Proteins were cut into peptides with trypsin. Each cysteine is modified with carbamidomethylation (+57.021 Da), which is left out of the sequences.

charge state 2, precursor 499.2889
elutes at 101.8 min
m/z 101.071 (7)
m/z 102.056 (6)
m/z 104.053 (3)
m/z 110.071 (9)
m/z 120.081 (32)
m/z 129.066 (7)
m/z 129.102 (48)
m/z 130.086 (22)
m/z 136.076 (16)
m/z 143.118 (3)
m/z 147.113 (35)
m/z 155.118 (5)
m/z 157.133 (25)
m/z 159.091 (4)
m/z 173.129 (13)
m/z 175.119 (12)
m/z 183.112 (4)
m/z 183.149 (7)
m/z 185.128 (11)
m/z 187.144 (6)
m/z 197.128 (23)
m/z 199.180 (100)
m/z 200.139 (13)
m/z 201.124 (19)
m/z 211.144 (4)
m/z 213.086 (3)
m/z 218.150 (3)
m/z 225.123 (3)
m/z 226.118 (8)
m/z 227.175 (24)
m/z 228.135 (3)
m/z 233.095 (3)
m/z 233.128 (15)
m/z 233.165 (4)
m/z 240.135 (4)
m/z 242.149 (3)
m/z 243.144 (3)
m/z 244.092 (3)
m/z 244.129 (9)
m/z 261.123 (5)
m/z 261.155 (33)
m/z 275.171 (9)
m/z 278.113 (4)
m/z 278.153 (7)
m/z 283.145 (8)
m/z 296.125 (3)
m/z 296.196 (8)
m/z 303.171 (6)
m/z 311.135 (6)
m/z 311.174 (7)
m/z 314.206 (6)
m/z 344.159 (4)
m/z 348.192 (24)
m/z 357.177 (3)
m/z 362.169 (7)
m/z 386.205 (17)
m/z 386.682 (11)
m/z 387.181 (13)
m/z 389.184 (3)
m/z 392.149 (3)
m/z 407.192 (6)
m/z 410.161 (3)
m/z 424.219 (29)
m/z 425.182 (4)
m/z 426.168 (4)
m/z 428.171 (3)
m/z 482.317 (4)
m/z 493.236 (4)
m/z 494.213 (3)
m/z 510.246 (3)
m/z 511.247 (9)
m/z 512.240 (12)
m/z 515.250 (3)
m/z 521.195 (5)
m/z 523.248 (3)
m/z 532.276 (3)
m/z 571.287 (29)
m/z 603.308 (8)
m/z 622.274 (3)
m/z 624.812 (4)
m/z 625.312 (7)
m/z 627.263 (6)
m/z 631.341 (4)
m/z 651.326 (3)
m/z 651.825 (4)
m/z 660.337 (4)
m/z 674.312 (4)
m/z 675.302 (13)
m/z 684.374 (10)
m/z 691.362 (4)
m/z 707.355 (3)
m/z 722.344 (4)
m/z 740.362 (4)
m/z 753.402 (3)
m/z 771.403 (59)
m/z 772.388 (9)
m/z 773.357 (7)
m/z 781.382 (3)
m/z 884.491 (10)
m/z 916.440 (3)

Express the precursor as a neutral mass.
Using (m/z − 1.00728) × 2, the mass is 996.563 Da.

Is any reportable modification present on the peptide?
No, none to report.

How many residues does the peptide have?
Peptide length = 8 residues.

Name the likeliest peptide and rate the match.
LLSLFYNK
Probability: 99%

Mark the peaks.
a2 199.180, y6 771.403, y1-H2O 129.102, y1 147.113, y2 261.155, imm(F) 120.081, y4 571.287, y3 424.219, b2 227.175, int(SLF) 348.192, y1-NH3 130.086, int(LS) 201.124, y6^2 386.205, imm(Y) 136.076, int(LS-CO) 173.129, y5 684.374, y7 884.491, y2-NH3 244.129, b3-H2O 296.196, y3-NH3 407.192, b3 314.206, int(YN) 278.113, int(FYN) 425.182, int(LS-H2O) 183.112, y2-H2O 243.144

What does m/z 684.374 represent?
Ion: y5. m/z: 684.374. Corresponds to the last 5 residues (LFYNK), charge 1+.